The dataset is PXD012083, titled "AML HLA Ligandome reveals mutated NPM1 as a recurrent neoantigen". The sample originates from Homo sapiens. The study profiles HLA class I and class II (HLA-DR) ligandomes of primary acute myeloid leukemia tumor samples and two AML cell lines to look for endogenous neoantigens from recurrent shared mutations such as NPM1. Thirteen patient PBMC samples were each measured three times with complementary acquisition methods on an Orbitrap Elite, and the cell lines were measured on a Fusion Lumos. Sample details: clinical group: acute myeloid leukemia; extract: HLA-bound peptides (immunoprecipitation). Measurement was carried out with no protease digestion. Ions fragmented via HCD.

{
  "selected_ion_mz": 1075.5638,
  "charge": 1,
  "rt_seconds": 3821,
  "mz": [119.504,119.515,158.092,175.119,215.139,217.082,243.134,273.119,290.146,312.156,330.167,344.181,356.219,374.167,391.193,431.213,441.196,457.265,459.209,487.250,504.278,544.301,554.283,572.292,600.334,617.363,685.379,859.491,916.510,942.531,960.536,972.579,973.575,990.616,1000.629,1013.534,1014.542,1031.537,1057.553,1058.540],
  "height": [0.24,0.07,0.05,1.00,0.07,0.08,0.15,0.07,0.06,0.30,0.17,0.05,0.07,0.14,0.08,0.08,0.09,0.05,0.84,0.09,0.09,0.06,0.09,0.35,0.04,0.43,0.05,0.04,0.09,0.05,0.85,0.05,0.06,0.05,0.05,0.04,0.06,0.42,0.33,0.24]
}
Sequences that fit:
  DTIEIITDR [99%]
Modified residues: none; Precursor error: +0.8 ppm; Matched intensity: 76%; Bond coverage: 8 of 8; Measured neutral mass: 1074.557 Da; Residues the ladder does not order: none
What each peak is: y1+ at 175.119 | TI internal at 215.139 | b2+ at 217.082 | IE internal at 243.134 | y2+ at 290.146 | b3+ at 330.167 | TIE internal at 344.181 | IEI internal at 356.219 | y3+ at 391.193 | a4+ at 431.213 | b4-H2O+ at 441.196 | TIEI internal at 457.265 | b4+ at 459.209 | y4-NH3+ at 487.250 | y4+ at 504.278 | a5+ at 544.301 | b5-H2O+ at 554.283 | b5+ at 572.292 | y5-NH3+ at 600.334 | y5+ at 617.363 | b6+ at 685.379 | y7+ at 859.491 | y8-H2O+ at 942.531 | y8+ at 960.536 | precursor-H2O+ at 1057.553 | precursor-NH3+ at 1058.540